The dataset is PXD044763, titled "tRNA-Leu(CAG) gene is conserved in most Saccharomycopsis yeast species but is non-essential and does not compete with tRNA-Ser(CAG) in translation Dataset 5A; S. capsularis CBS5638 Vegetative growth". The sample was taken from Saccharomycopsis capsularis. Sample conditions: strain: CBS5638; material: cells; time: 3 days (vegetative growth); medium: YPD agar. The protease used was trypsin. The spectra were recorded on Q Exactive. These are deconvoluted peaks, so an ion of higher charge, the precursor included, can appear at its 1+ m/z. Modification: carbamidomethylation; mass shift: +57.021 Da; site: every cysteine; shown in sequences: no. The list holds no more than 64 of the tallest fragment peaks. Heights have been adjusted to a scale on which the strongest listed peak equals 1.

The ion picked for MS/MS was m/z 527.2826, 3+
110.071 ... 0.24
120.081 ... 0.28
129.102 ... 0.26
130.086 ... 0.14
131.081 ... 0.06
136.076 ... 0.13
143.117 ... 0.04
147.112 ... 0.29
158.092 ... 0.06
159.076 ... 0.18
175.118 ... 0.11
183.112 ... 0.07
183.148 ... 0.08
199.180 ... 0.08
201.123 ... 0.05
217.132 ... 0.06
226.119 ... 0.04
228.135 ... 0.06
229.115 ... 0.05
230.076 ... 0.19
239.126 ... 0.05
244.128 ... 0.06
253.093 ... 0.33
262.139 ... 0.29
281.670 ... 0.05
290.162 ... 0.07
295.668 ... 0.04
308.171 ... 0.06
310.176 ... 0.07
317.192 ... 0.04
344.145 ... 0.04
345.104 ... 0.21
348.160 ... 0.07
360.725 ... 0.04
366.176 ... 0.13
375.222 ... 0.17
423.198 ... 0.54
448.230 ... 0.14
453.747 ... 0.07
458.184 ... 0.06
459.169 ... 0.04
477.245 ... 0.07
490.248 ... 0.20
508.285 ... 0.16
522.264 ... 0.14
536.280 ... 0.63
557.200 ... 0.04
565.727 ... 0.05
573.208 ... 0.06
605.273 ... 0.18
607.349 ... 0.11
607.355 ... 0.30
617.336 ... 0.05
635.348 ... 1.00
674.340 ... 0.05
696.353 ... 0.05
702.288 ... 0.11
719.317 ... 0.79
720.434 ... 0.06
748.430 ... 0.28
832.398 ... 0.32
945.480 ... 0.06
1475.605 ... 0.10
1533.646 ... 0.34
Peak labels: 147.112 is y1 +K | 262.139 is y2 +D | 375.222 is y3 +L | 490.248 is y4 +D | 605.273 is y5 +D | 719.317 is y6 +N | 308.171 is b3 +GIH | 423.198 is b4 +D | 536.280 is b5 +I | 129.102 is y1-H2O | 130.086 is y1-NH3 | 244.128 is y2-H2O | 702.288 is y6-NH3 | 696.353 is y12-H2O++ | 290.162 is b3-H2O | 143.117 is a2 | 508.285 is a5 | 344.145 is internal DDL | 345.104 is internal NDD | 366.176 is internal IHD | 458.184 is internal NDDL | 459.169 is internal DDLD | 110.071 is Imm-H
Best candidate: GIHDIIIVNDDLDK (0.60) / GIHDIIVINDDLDK (0.40)
These differ by one swap of neighbours.
Measured neutral mass: 1578.826 Da